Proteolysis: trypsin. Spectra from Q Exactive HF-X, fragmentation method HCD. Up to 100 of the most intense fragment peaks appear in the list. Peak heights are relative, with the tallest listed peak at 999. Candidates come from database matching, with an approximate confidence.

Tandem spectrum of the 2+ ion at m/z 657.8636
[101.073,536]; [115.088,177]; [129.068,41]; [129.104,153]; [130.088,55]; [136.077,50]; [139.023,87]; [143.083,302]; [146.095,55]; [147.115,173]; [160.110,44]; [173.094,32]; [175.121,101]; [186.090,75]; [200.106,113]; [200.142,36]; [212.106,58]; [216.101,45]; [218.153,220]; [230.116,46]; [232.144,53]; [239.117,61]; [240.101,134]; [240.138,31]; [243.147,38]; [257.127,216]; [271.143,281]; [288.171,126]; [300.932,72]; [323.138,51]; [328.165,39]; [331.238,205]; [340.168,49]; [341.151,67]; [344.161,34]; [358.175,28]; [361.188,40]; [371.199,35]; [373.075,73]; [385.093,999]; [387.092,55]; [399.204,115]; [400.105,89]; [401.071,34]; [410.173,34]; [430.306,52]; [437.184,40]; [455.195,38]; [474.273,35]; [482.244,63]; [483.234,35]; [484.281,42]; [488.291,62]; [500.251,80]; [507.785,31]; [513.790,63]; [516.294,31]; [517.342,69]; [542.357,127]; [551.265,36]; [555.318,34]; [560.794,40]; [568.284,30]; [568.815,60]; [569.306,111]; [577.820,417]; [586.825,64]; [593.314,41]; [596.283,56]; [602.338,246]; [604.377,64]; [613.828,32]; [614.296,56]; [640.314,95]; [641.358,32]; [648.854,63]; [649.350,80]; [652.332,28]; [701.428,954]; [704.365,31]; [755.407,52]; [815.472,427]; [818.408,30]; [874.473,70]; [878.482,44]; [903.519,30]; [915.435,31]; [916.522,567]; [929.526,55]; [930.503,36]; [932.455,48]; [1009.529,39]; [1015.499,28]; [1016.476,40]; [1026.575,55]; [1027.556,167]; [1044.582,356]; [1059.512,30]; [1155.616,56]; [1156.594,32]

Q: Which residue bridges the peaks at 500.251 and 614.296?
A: The peaks are 114.045 apart, matching asparagine (N) with residue mass 114.043.

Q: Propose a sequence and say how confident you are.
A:
1) AAQQTNPSSVLAK (99%)

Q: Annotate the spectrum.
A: 701.43 y7, 916.52 y9, 101.07 Imm-Q, 815.47 y8, 577.82 y11-H2O++, 1044.58 y10, 143.08 b2, 271.14 b3, 218.15 y2, 257.13 int(QQ), 331.24 y3, 115.09 a2, 147.12 y1, 1027.56 y10-NH3, 129.10 y1-H2O, 399.20 b4, 200.11 int(AQ), 649.35 p-NH3++, 500.25 b5, 517.34 y5, 604.38 y6, 586.83 y11++, 482.24 b5-H2O, 513.79 y10-H2O++, 648.85 p-H2O++, 212.11 int(NP), 1155.62 y11-NH3, 596.28 b6-H2O, 614.30 b6, 130.09 y1-NH3, 1026.58 y10-H2O, 430.31 y4, 340.17 int(QQT-H2O), 230.12 int(QT), 216.10 int(TN), 484.28 int(PSSVL), 328.17 int(AQQ), 243.15 a3, 200.14 y2-H2O, 371.20 int(PSSV), 555.32 int(PSSVLA), 344.16 int(QTN), 613.83 y12-NH3++, 358.18 int(QQT)

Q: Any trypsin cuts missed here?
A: Zero.

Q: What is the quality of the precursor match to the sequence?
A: From the calculated m/z, 657.8542, an error of +14.2 ppm follows.

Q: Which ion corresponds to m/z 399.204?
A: The peak at m/z 399.204 is the ion b4, which here means the first 4 residues (AAQQ), charge 1+.

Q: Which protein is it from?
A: LTA synthase family protein (KII88_01735, A0AB35FXG1, Leuconostoc gelidum), residues 674 to 686.